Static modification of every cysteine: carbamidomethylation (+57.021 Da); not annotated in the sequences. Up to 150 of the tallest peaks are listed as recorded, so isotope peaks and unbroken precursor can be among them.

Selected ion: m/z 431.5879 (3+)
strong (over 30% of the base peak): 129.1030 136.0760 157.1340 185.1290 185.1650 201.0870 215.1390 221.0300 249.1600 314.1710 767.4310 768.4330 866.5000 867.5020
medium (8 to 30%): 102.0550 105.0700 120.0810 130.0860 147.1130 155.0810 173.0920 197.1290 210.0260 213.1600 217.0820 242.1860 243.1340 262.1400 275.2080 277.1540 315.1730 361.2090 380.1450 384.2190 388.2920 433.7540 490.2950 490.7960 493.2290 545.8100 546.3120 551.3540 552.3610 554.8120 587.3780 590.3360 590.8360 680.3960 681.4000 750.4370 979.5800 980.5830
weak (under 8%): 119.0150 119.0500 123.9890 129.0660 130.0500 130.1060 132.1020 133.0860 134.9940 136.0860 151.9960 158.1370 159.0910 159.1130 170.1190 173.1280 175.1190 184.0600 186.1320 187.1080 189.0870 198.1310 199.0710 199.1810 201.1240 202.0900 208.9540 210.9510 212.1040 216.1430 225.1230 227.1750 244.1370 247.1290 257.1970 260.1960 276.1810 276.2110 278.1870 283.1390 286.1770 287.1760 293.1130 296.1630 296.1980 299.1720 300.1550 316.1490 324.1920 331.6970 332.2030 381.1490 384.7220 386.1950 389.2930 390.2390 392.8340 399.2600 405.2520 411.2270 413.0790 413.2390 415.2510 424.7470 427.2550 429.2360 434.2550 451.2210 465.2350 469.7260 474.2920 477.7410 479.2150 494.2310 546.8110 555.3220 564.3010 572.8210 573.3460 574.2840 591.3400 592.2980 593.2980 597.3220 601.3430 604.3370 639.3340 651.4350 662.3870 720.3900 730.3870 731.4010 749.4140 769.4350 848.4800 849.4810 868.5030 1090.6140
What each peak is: y1 147.1130 | y2 275.2080 | y3 388.2920 | y4 551.3540 | y4++ 276.1810 | y5 680.3960 | y6 767.4310 | y6++ 384.2190 | y7 866.5000 | y7++ 433.7540 | y8 979.5800 | y8++ 490.2950 | y9++ 554.8120 | y10++ 590.3360 | b2 185.1290 | b3 314.1710 | b4 427.2550 | y1-H2O 129.1030 | y1-NH3 130.0860 | y2-H2O 257.1970 | y5-H2O 662.3870 | y5-H2O++ 331.6970 | y6-H2O 749.4140 | y7-H2O 848.4800 | y7-H2O++ 424.7470 | y9-H2O 1090.6140 | y9-H2O++ 545.8100 | b3-H2O 296.1630 | a2 157.1340 | a3 286.1770 | a4 399.2600 | internal-VS-CO 159.1130 | internal-AE-CO 173.0920 | internal-IV-CO 185.1650 | internal-VS 187.1080 | internal-SE-CO 189.0870 | internal-SE-H2O 199.0710 | internal-AE 201.0870 | internal-IV 213.1600 | internal-EI-CO 215.1390 | internal-SE 217.0820 | internal-EI-H2O 225.1230 | internal-LK 242.1860 | internal-EI 243.1340 | internal-YL-CO 249.1600 | internal-YL 277.1540 | internal-EY 293.1130 | internal-VSE 316.1490 | internal-SEY 380.1450 | internal-YLK 405.2520 | internal-AEIV 413.2390 | internal-EIVS 429.2360 | internal-VSEY 479.2150 | internal-SEYL 493.2290 | imm(E) 102.0550 | imm(Y) 136.0760 | y1-H2O isotope 130.1060 | a2 isotope 158.1370 | b2 isotope 186.1320 | internal-AE isotope 202.0900 | internal-EI-CO isotope 216.1430 | internal-EI isotope 244.1370 | y2 isotope 276.2110 | b3 isotope 315.1730 | internal-SEY isotope 381.1490 | y6++ isotope 384.7220 | y3 isotope 389.2930 | y7++ isotope 434.2550 | internal-SEYL isotope 494.2310 | y9-H2O++ isotope 546.3120 | y9-H2O++ 2nd isotope 546.8110 | y4 isotope 552.3610 | y10++ isotope 590.8360 | y10++ 2nd isotope 591.3400 | y5 isotope 681.4000 | y6 isotope 768.4330 | y6 2nd isotope 769.4350 | y7 isotope 867.5020 | y7 2nd isotope 868.5030 | y8 isotope 980.5830
Best match: LAEIVSEYLKK
Confidence: 99%
Modified residues: none
Molecular formula: C60H101N13O18
Precursor mass error: +2.4 ppm
Explained intensity: 78%
Bonds covered: 10 of 10
Stretches of unproven order: none

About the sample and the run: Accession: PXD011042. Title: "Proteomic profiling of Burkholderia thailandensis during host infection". Organisms in this study: Homo sapiens and Burkholderia thailandensis. Recorded for this sample: extract: total lysate (input); fraction: gel band 10. Proteins were digested with trypsin. The data come from Q Exactive.